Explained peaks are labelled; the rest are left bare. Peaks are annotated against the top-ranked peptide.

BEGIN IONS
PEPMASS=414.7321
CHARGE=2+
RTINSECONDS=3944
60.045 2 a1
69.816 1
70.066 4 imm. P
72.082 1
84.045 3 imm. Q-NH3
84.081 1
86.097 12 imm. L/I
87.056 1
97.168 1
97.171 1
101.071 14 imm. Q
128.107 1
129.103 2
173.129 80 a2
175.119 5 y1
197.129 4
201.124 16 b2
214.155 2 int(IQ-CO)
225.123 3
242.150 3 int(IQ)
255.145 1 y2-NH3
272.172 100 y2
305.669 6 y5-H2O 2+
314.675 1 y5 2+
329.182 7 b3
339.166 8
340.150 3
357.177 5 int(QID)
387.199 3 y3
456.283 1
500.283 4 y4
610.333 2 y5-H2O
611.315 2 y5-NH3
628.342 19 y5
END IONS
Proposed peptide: SIQIDPR (99%)
Modified residues: none; Calculated mass: 827.4501 Da; Error: -0.6 ppm; Source protein: E3 SUMO-protein ligase RanBP2 (Nup358, A0A0B4K7J2); Protein positions: 87-93; Order not shown by the fragments: S1-I2

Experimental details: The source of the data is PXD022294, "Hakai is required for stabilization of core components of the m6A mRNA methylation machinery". The sample is from Drosophila melanogaster. Sample details: strain: S2R+; material: cells; genotype: control knockdown (lacZ dsRNA). For digestion, trypsin was used. Spectra were acquired by HCD fragmentation; the instrument was Q Exactive Plus.